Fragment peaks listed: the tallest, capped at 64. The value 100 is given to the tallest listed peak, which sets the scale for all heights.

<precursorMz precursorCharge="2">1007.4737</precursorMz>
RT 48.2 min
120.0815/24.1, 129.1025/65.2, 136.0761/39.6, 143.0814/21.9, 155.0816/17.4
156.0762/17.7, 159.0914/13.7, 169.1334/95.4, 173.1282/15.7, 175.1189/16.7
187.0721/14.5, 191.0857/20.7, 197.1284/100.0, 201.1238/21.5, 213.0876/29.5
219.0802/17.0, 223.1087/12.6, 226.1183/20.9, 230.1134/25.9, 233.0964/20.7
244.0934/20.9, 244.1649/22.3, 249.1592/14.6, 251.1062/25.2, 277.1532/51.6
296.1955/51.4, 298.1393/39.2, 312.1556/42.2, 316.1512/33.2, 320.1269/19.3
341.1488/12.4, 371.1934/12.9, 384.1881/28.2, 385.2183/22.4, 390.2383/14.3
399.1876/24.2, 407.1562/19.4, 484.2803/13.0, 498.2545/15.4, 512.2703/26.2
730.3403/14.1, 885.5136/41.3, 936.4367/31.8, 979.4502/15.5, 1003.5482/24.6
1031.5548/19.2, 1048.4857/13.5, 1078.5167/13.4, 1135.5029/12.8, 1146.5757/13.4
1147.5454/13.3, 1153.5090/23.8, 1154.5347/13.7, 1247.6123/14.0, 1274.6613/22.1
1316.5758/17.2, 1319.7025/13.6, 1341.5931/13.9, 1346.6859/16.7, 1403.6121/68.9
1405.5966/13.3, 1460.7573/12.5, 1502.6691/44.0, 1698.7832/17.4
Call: ISDPVVSYRETVGGESSMT
Est. probability: 99%
Modifications: none; Bond coverage: 11 of 18; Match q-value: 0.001; Neutral mass: 2012.933 Da
Interpreted peaks: 1403.61 -> y(13) | 296.20 -> int(PVV) | 1502.67 -> y(14) | 312.16 -> int(DPV) | 136.08 -> imm Y | 298.14 -> b(3)-H2O | 316.15 -> b(3) | 512.27 -> b(5) | 251.11 -> y(2) | 399.19 -> int(SDPV) | 1153.51 -> y(11) | 201.12 -> b(2) | 244.09 -> int(GGE) | 233.10 -> y(2)-H2O | 407.16 -> y(4)-H2O | 320.13 -> y(3)-H2O | 1698.78 -> y(16) | 1316.58 -> y(12) | 1346.69 -> b(12) | 173.13 -> a(2) | 1247.61 -> b(11) | 1146.58 -> b(10) | 1135.50 -> y(11)-H2O | 1460.76 -> b(14)

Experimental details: Trypsin shaving of the conidial surface of four Aspergillus species (A. fumigatus, A. fischeri, A. oerlinghausenensis, A. lentulus) in resting and swollen (4 h germinated) conidia. The aim is to find surface proteins unique to A. fumigatus. Three biological replicates per species. The sample: material: conidial surface peptides (trypsin shaving); medium: potato dextrose agar. Enzymatic digestion was performed using trypsin. Recorded on Q Exactive HF.